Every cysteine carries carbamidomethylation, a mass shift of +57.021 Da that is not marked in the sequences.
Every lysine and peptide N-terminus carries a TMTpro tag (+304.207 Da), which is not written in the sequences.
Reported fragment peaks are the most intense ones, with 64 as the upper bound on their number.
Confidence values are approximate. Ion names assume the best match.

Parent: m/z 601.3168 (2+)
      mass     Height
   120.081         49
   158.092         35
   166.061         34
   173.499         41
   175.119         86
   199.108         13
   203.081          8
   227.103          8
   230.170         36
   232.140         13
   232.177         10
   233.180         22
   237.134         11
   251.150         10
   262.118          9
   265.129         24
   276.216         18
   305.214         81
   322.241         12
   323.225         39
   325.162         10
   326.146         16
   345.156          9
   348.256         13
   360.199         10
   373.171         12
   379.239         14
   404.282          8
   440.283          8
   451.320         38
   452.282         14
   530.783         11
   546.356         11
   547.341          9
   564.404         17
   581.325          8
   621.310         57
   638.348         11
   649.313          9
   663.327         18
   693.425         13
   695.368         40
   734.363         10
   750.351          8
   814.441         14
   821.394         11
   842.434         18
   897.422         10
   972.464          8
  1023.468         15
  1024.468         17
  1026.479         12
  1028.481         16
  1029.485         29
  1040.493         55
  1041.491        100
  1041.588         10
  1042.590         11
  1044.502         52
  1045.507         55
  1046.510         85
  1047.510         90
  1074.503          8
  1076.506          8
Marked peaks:
imm. F: 120.081
y(1)-NH3: 158.092
y(1): 175.119
y(2): 232.140
GGF internal: 262.118
cleaved tag: 305.214
y(3): 360.199
b(1): 452.282
b(2): 581.325
y(6): 621.310
b(3): 638.348
b(4): 695.368
y(7): 750.351
a(5): 814.441
b(5): 842.434
Best match: FEGGFQGR (confident)
Modified residues: only the fixed ones
Formula: C48[13C]7H81N13[15N]2O15
Mass error: -1.8 ppm
Cleavages seen: 7 of 7
From protein: Protein farnesyltransferase subunit beta (Fntb, Q02293)
Location: 284-291
Species: Rattus norvegicus
Observed mass: 1200.619 Da
Residues the ladder does not order: none

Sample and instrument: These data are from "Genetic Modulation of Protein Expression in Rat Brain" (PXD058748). The sample derives from Rattus norvegicus. Experimental condition: material: whole brain. The digest was prepared with trypsin. Instrument used: Orbitrap Fusion. Fragmentation used: HCD.